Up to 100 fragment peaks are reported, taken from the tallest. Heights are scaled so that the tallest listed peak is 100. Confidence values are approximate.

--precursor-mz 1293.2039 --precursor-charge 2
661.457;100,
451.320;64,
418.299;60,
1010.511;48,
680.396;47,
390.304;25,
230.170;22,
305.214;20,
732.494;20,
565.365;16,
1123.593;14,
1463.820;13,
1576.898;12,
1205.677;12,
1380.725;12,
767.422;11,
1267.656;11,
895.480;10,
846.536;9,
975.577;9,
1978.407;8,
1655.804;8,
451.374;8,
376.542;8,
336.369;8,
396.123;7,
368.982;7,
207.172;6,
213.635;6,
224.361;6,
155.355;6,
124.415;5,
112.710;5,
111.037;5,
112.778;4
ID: [TMTpro]-IFN[Deamidated]SGADLSGITEENAPLK[TMTpro]
Match confidence: 99%
Other candidates: none
Formula: C102[13C]14H187N23[15N]4O38 | Calculated monoisotopic mass: 2584.3881 Da | Intensity explained: 78% | Cleavages seen: 14 of 18 | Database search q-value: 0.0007 | Taxon: Mus musculus | Precursor neutral mass: 2584.393 Da
Peak identities: 661.457 y3; 451.320 y1; 418.299 b1; 1010.511 b7; 680.396 b3; 390.304 a1; 305.214 whole tag; 732.494 y4; 565.365 b2; 1123.593 b8; 1205.677 y8; 1380.725 b11; 767.422 b4; 1267.656 b10; 895.480 b6; 846.536 y5; 975.577 y6

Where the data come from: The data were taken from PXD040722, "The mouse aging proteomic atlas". The sample was taken from Mus musculus. Sample details: strain: C57BL/6J; genotype: wild type; mixed in run: ages 6, 15, 24 and 30 months. Digestion was done with trypsin. Note that the instrument was Orbitrap Fusion Lumos.